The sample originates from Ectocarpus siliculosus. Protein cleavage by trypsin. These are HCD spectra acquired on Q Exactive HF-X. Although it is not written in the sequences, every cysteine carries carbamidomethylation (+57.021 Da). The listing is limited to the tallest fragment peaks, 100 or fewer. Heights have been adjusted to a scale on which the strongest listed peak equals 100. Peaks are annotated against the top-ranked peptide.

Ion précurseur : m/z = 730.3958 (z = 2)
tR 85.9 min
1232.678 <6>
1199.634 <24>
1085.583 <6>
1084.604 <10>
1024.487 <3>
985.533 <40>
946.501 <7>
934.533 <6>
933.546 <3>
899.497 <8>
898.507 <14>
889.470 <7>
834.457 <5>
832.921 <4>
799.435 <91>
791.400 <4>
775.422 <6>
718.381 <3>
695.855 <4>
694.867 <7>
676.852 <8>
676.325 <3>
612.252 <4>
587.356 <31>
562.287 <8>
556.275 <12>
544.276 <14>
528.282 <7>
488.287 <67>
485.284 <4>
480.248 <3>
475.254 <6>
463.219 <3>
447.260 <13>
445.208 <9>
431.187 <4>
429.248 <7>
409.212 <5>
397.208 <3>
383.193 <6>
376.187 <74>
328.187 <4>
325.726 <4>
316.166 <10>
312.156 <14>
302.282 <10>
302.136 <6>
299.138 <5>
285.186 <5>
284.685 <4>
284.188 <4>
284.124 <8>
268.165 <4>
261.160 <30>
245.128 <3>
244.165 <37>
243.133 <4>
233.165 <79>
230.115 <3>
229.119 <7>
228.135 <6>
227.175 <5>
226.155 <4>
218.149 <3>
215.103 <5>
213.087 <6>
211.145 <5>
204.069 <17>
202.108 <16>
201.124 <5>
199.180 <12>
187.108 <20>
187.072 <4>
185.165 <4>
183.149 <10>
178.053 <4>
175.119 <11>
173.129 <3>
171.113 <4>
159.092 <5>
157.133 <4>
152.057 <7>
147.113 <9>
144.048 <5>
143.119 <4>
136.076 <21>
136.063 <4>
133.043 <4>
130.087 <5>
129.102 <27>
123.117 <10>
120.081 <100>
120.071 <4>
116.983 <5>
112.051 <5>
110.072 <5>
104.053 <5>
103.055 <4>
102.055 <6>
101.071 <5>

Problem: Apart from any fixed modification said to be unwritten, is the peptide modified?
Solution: Nope.

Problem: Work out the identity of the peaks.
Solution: 147.113: y1 +K; 244.165: y2 +P; 488.287: y4 +PF; 587.356: y5 +V; 799.435: y7 +PD; 898.507: y8 +V; 985.533: y9 +S; 1084.604: y10 +V; 1199.634: y11 +D; 261.160: b2 +FL; 376.187: b3 +D; 475.254: b4 +V; 562.287: b5 +S; 129.102: y1-H2O; 130.087: y1-NH3; 226.155: y2-H2O; 544.276: b5-H2O; 233.165: a2; 447.260: a4; 187.108: internal VS; 201.124: internal LD-CO; 213.087: internal PD; 215.103: internal DV; 229.119: internal LD; 245.128: internal PF; 284.124: internal DVS-H2O; 302.136: internal DVS; 312.156: internal VPD; 328.187: internal LDV; 556.275: internal PDVPF; 120.081: immonium F

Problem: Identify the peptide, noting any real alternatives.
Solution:
1. FLDVSVPDVPFPK - 99%